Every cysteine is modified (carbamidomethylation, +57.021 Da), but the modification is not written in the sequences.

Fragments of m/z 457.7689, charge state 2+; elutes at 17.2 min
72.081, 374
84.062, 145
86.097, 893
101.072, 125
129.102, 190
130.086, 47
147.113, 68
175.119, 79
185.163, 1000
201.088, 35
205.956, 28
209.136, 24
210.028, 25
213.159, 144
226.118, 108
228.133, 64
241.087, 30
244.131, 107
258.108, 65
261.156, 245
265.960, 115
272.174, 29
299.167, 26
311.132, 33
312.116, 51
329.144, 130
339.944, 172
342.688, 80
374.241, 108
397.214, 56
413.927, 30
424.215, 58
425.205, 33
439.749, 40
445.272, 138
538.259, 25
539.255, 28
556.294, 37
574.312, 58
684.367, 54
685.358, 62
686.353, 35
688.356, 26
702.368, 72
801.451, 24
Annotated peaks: 147.113 is y1, 261.156 is y2, 374.241 is y3, 445.272 is y4, 574.312 is y5, 702.368 is y6, 801.451 is y7, 213.159 is b2, 129.102 is y1-H2O, 130.086 is y1-NH3, 244.131 is y2-NH3, 684.367 is y6-H2O, 685.358 is y6-NH3, 342.688 is y6-H2O 2+, 185.163 is a2, 201.088 is internal EA, 228.133 is internal VQ, 258.108 is internal QE, 311.132 is internal QEA-H2O, 329.144 is internal QEA, 72.081 is imm. V, 86.097 is imm. L/I, 101.072 is imm. Q
Matches: {"LVQEALNK": 0.99}
Formula: C40H71N11O13; Precursor mass error: -0.0 ppm; Share of listed intensity explained: 77%; Bonds covered: 7 of 7; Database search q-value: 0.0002; Protein: ABC transporter, ATP-binding/permease protein (SP_2075, A0A0H2USC5); Position in protein: 502-509; Protein's organism: Streptococcus pneumoniae; Order taken from the database: none

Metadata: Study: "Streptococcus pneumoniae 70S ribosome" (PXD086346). The sample material stems from Streptococcus pneumoniae TIGR4. Sample details: strain: TIGR4; material: purified 70S ribosome; genotype: wild type; extract: in-gel trypsin digest, three gel slices. The digesting enzyme was trypsin. Spectra from Q Exactive HF.